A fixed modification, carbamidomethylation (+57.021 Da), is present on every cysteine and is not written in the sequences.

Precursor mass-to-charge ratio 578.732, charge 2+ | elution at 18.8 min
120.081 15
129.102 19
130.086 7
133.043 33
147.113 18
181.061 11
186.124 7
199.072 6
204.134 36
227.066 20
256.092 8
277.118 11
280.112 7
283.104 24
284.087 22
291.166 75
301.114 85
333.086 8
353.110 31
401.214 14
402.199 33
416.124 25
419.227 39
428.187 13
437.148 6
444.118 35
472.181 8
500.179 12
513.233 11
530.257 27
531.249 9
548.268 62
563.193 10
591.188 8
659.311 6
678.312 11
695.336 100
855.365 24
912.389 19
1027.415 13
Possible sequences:
1. EN[Deamidated]GCFEQSGK (0.99)
Formula: C46H69N13O20S | Calculated monoisotopic mass: 1155.4503 Da | Matched intensity: 73% | Backbone bonds with an ion: 9 of 9 | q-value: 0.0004 | Residues whose order the peaks leave open: none
Peak labels:
147.113	y1
204.134	y2
291.166	y3
419.227	y4
548.268	y5
695.336	y6
855.365	y7
428.187	y7 2+
912.389	y8
1027.415	y9
129.102	y1-H2O
130.086	y1-NH3
186.124	y2-H2O
401.214	y4-H2O
402.199	y4-NH3
530.257	y5-H2O
678.312	y6-NH3
227.066	b2-H2O
284.087	b3-H2O
444.118	b4-H2O
591.188	b5-H2O
277.118	internal-FE
333.086	internal-N[Deamidated]GC
437.148	internal-CFE
120.081	imm. F
133.043	imm. C(cam)

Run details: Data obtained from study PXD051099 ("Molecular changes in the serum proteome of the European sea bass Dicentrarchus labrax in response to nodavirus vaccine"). Sample from Dicentrarchus labrax. The sample: material: blood serum. The protease here was trypsin. The mass spectrometer used for acquisition was Orbitrap Exploris 480.